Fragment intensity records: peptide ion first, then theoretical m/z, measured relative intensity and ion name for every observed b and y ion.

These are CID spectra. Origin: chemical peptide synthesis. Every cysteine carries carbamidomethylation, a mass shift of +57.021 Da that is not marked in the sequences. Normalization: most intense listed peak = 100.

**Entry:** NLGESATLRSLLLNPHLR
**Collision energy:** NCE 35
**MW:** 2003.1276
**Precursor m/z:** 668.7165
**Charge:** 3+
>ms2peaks
[213.13,1%] (y3++); [228.13,6%] (b2); [261.66,1%] (y4++); [285.16,2%] (b3); [288.20,2%] (y2)
[318.68,1%] (y5++); [375.22,2%] (y6++); [414.20,3%] (b4); [425.26,2%] (y3); [431.77,1%] (y7++)
[471.75,3%] (b9++); [488.31,2%] (y8++); [501.23,2%] (b5); [515.27,2%] (b10++); [522.31,16%] (y4)
[571.81,4%] (b11++); [572.27,2%] (b6); [609.88,1%] (y10++); [628.35,7%] (b12++); [636.36,13%] (y5)
[684.90,4%] (b13++); [716.94,5%] (y12++); [741.92,7%] (b14++); [749.44,10%] (y6); [752.46,6%] (y13++)
[790.44,1%] (b15++); [795.98,23%] (y14++); [858.97,2%] (b16++); [860.50,11%] (y15++); [862.53,7%] (y7)
[889.01,100%] (y16++); [915.52,3%] (b17++); [942.50,1%] (b9); [975.61,1%] (y8); [1029.53,1%] (b10)
[1062.64,1%] (y9); [1142.62,2%] (b11); [1218.74,1%] (y10); [1255.70,1%] (b12); [1368.78,1%] (b13)
[1482.83,1%] (b14)

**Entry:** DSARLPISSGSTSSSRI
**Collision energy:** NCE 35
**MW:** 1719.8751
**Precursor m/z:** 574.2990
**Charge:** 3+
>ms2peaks
[203.07,1%] (b2); [231.64,1%] (y4++); [274.10,1%] (b3); [275.15,1%] (y5++); [288.20,3%] (y2)
[320.67,3%] (b6++); [325.68,2%] (y6++); [369.19,1%] (y7++); [375.24,11%] (y3); [377.22,5%] (b7++)
[397.70,1%] (y8++); [420.73,7%] (b8++); [430.20,2%] (b4); [441.22,6%] (y9++); [462.27,24%] (y4)
[464.25,10%] (b9++); [484.74,8%] (y10++); [492.76,14%] (b10++); [536.28,16%] (b11++); [543.29,5%] (b5)
[549.30,33%] (y5); [586.80,12%] (b12++); [589.80,2%] (y12++); [630.31,24%] (b13++); [640.34,1%] (b6)
[646.35,2%] (y13++); [650.35,13%] (y6); [673.83,7%] (b14++); [717.35,6%] (b15++); [724.40,1%] (y14++)
[737.38,8%] (y7); [753.43,14%] (b7); [759.92,2%] (y15++); [794.40,7%] (y8); [795.40,100%] (b16++)
[803.43,1%] (y16++); [840.46,9%] (b8); [881.43,2%] (y9); [927.49,4%] (b9); [968.46,2%] (y10)
[984.51,4%] (b10); [1071.54,1%] (b11); [1081.55,1%] (y11)

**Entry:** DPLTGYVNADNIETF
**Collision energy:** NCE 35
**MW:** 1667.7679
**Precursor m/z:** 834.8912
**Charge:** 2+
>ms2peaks
[267.13,24%] (y2); [326.17,10%] (b3); [396.18,23%] (y3); [427.22,11%] (b4); [484.24,33%] (b5)
[509.26,13%] (y4); [623.30,25%] (y5); [647.30,53%] (b6); [738.33,45%] (y6); [746.37,100%] (b7)
[809.37,17%] (y7); [860.41,23%] (b8); [923.41,55%] (y8); [931.45,38%] (b9); [1022.48,37%] (y9)
[1046.48,20%] (b10); [1160.52,27%] (b11); [1185.54,3%] (y10); [1242.56,8%] (y11); [1273.61,76%] (b12)
[1343.61,10%] (y12); [1402.65,84%] (b13); [1456.70,1%] (y13); [1503.70,3%] (b14)

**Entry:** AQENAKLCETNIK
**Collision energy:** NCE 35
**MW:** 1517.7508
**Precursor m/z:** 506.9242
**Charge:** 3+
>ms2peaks
[147.11,1%] (y1); [200.10,15%] (b2); [238.15,1%] (y4++); [260.20,1%] (y2); [321.66,1%] (b6++)
[329.15,4%] (b3); [374.24,1%] (y3); [378.21,1%] (b7++); [382.68,1%] (y6++); [439.23,3%] (y7++)
[443.19,1%] (b4); [458.22,1%] (b8++); [475.29,2%] (y4); [503.27,1%] (y8++); [514.23,1%] (b5)
[522.74,1%] (b9++); [538.79,5%] (y9++); [573.27,1%] (b10++); [595.81,25%] (y10++); [604.33,2%] (y5)
[630.29,1%] (b11++); [642.32,1%] (b6); [660.33,100%] (y11++); [686.83,1%] (b12++); [724.36,2%] (y12++)
[755.40,1%] (b7); [764.36,2%] (y6); [877.44,1%] (y7); [915.44,1%] (b8); [1005.54,1%] (y8)
[1044.48,1%] (b9); [1145.53,1%] (b10)

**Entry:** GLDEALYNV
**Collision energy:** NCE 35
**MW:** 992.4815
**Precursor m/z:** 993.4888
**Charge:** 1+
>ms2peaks
[286.14,1%] (b3); [395.19,2%] (y3); [415.18,1%] (b4); [486.22,6%] (b5); [508.28,6%] (y4)
[579.31,3%] (y5); [599.30,34%] (b6); [708.36,3%] (y6); [762.37,100%] (b7); [823.38,4%] (y7)
[876.41,41%] (b8); [936.47,1%] (y8)

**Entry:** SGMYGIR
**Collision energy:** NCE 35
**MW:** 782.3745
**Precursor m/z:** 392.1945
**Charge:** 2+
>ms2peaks
[145.06,6%] (b2); [175.12,6%] (y1); [254.65,1%] (y4++); [276.10,24%] (b3); [288.20,5%] (y2)
[320.17,45%] (y5++); [345.22,52%] (y3); [348.68,4%] (y6++); [439.16,19%] (b4); [496.19,2%] (b5)
[508.29,100%] (y4); [609.27,5%] (b6); [639.33,25%] (y5); [696.35,6%] (y6)

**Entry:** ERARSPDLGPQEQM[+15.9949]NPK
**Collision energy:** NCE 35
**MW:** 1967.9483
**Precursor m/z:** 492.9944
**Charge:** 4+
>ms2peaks
[143.58,1%] (b2++); [147.11,1%] (y1); [179.10,1%] (b3++); [179.61,1%] (y3++); [233.13,1%] (b6+++)
[244.17,8%] (y2); [253.13,1%] (y4++); [257.15,1%] (b4++); [271.47,1%] (b7+++); [286.15,1%] (b2)
[309.17,1%] (b8+++); [317.15,22%] (y5++); [328.17,2%] (b9+++); [349.19,1%] (b6++); [357.19,2%] (b3)
[358.21,9%] (y3); [360.52,6%] (b10+++); [381.68,12%] (y6++); [403.21,100%] (b11+++); [445.71,2%] (y7++)
[446.22,87%] (b12+++); [463.25,14%] (b8++); [491.76,1%] (b9++); [505.24,36%] (y4); [513.29,1%] (b4)
[522.74,1%] (y9++); [537.92,20%] (b14+++); [538.26,20%] (y14+++); [540.28,8%] (b10++); [575.94,5%] (b15+++)
[579.28,1%] (y10++); [600.32,1%] (b5); [604.31,98%] (b11++); [608.29,3%] (b16+++); [613.98,1%] (y16+++)
[633.30,50%] (y5); [668.83,15%] (b12++); [685.32,1%] (y12++); [697.37,2%] (b6); [732.86,4%] (b13++)
[762.35,49%] (y6); [806.38,1%] (b14++); [812.40,2%] (b7); [842.41,1%] (y15++); [863.40,1%] (b15++)
[890.40,1%] (y7); [925.48,1%] (b8); [982.51,1%] (b9)

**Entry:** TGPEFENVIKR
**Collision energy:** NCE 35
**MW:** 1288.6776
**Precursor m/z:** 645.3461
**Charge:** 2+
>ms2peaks
[256.13,1%] (b3); [303.21,7%] (y2); [379.73,1%] (y6++); [385.17,4%] (b4); [416.30,10%] (y3)
[453.26,4%] (y7++); [515.37,6%] (y4); [532.24,5%] (b5); [558.29,12%] (b10++); [566.31,100%] (y9++)
[594.82,26%] (y10++); [629.41,26%] (y5); [661.28,3%] (b6); [758.45,31%] (y6); [775.33,1%] (b7)
[874.39,5%] (b8); [905.52,30%] (y7); [987.48,6%] (b9); [1034.56,5%] (y8); [1115.57,3%] (b10)
[1131.62,5%] (y9)